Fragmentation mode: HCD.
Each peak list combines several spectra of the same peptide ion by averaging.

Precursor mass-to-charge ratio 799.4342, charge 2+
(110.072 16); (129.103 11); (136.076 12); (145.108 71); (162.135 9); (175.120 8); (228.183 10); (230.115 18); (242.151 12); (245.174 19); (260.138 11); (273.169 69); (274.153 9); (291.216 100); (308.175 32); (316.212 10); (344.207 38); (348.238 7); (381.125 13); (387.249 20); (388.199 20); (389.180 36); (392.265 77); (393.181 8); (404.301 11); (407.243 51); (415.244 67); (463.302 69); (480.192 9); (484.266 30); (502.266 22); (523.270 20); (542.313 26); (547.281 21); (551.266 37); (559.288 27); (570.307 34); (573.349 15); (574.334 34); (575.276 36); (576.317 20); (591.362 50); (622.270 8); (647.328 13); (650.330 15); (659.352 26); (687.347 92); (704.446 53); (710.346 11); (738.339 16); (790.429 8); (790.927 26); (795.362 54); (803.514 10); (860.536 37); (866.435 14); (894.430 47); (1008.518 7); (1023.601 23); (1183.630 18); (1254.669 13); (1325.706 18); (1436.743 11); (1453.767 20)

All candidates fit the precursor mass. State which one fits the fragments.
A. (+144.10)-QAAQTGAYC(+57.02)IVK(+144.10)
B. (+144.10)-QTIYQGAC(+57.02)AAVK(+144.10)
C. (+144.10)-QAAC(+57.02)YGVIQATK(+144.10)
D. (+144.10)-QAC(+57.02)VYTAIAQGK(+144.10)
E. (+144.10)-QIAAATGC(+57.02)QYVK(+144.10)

Option C: (+144.10)-QAAC(+57.02)YGVIQATK(+144.10). Matched fragment ions of the b and y series: 7 for A, 3 for B, 18 for C, 6 for D and 3 for E.

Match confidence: 99%
Ion assignments:
  136.08 Imm-Y
  145.11 cleaved tag
  242.15 IQ internal
  245.17 a1
  273.17 b1
  291.22 y1
  316.21 a2
  344.21 b2
  381.13 C(+57.02)YG internal
  387.25 a3
  392.27 y2
  415.24 b3
  463.30 y3
  480.19 C(+57.02)YGV internal
  547.28 a4
  573.35 y4-H2O
  574.33 y4-NH3
  575.28 b4
  591.36 y4
  704.45 y5
  710.35 a5
  738.34 b5
  790.43 precursor-H2O++
  790.93 precursor-NH3++
  795.36 b6
  803.51 y6
  860.54 y7
  866.44 a7
  894.43 b7
  1023.60 y8
  1183.63 y9
  1254.67 y10
  1325.71 y11